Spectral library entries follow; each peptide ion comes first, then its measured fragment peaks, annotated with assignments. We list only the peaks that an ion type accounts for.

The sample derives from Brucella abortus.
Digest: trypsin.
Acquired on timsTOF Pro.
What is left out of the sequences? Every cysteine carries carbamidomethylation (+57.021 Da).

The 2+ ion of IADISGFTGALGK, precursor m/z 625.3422
```text
1136.596/9 = y12
1065.554/40 = y11
950.530/21 = y10
933.498/3 = y10-NH3
837.447/100 = y9
819.435/3 = y9-H2O
750.415/43 = y8
693.388/14 = y7
616.342/3 = precursor-H2O++
557.291/3 = b6
546.327/17 = y6
500.272/3 = b5
445.281/8 = y5
410.224/5 = y9-H2O++
388.257/13 = y4
377.182/5 = int(FTGA)
317.220/4 = y3
316.152/3 = int(DIS)
300.156/61 = b3
229.119/6 = int(DI)
```
Confidence: 0.99

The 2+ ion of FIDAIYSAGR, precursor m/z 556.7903
```text
852.422/100 = y8
834.413/3 = y8-H2O
737.398/31 = y7
666.360/23 = y6
648.347/4 = y6-H2O
560.311/5 = b5
553.274/46 = y5
447.227/8 = b4
376.189/26 = b3
358.183/5 = b3-H2O
303.181/5 = y3
261.158/4 = b2
233.162/13 = a2
```
Confidence: 0.99

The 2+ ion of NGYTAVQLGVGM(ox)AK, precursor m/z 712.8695
```text
1090.593/100 = y11
1073.572/8 = y11-NH3
1026.596/22 = y11-CH4SO
1003.530/8 = b10
990.556/19 = y10 isotope
989.556/19 = y10
972.526/9 = y10-NH3
925.556/8 = y10-CH4SO
918.510/54 = y9
854.511/8 = y9-CH4SO
819.444/77 = y8
802.416/16 = y8-NH3
703.863/39 = precursor-H2O++
691.381/64 = y7
655.844/9 = y13++
627.382/16 = y7-CH4SO
589.257/21 = b6-NH3
578.298/50 = y6
561.270/16 = y6-NH3
545.806/9 = y11++
521.281/22 = y5
507.222/21 = b5
490.193/8 = b5-NH3
457.277/13 = y5-CH4SO
436.181/23 = b4
422.210/20 = y4
361.156/9 = int(GVGM(ox))
358.208/19 = y4-CH4SO
335.135/47 = b3
307.139/12 = a3
```
Confidence: 0.90

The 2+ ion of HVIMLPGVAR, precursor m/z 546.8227
```text
1092.635/79 = precursor
955.579/26 = y9
856.508/100 = y8
748.417/5 = b7
743.422/37 = y7
612.385/19 = y6
594.345/17 = b5
566.353/8 = a5
537.815/6 = precursor-H2O++
499.301/26 = y5
481.259/6 = b4
453.269/4 = a4
332.210/8 = b3-H2O
325.186/3 = int(PGVA)
237.137/14 = b2
209.140/12 = a2
```
Confidence: 0.99

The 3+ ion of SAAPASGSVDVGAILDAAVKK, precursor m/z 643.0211
```text
1768.991/14 = y19
1697.943/100 = y18
1600.894/9 = y17
1529.846/14 = y16
985.604/9 = y10
857.553/4 = y8
843.400/2 = b10
744.465/13 = y7
721.914/5 = y15++
631.377/11 = y6
542.847/2 = y11++
516.344/2 = y5
275.205/3 = y2
230.113/1 = b3
```
Confidence: 0.99

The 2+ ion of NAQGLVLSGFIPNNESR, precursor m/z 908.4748
```text
1233.613/14 = y11
1120.536/29 = y10
1082.598/12 = b11-H2O
1033.509/5 = y9
987.533/4 = b10
976.484/15 = y8
830.418/12 = y7 isotope
829.417/12 = y7
815.929/11 = y15++
766.409/19 = b8-NH3
765.431/6 = b8-H2O
716.332/100 = y6
699.301/3 = y6-NH3
696.406/16 = b7
679.383/10 = b7-NH3
619.286/4 = y5
583.321/10 = b6
566.302/22 = b6-NH3
484.254/12 = b5
467.221/3 = b5-NH3
466.237/6 = b5-H2O
456.261/7 = a5
439.228/8 = int(IPNN)
257.125/5 = int(AQG)
```
Confidence: 0.99